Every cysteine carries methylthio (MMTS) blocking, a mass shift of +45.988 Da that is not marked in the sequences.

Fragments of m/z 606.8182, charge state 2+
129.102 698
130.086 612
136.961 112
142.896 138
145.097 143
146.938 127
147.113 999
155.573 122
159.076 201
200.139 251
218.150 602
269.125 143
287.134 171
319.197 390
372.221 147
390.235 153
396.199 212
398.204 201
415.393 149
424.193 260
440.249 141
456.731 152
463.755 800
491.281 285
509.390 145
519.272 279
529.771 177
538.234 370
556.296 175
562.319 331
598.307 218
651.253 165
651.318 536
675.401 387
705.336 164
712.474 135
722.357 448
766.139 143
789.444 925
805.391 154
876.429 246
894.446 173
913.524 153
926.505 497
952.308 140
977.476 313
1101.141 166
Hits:
* TGQHNLATATAK (99%)
Modifications: none | Theoretical neutral mass: 1211.6258 Da | Bond coverage: 11 of 11 | Species: Marchantia polymorpha
Peak annotations: 147.11 -> y1; 218.15 -> y2; 319.20 -> y3; 390.24 -> y4; 491.28 -> y5; 562.32 -> y6; 675.40 -> y7; 789.44 -> y8; 926.51 -> y9; 463.76 -> y9²⁺; 556.30 -> y11²⁺; 159.08 -> b2; 287.13 -> b3; 424.19 -> b4; 538.23 -> b5; 651.32 -> b6; 722.36 -> b7; 894.45 -> b9; 129.10 -> y1-H2O; 130.09 -> y1-NH3; 200.14 -> y2-H2O; 372.22 -> y4-H2O; 519.27 -> y10-NH3²⁺; 269.13 -> b3-H2O; 705.34 -> b7-NH3; 805.39 -> b8-H2O; 876.43 -> b9-H2O; 977.48 -> b10-H2O; 396.20 -> a4; 598.31 -> p-NH3²⁺

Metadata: The sample analysed here came from Marchantia polymorpha. Digestion enzyme: trypsin. Run on Orbitrap Exploris 480, fragmented with HCD.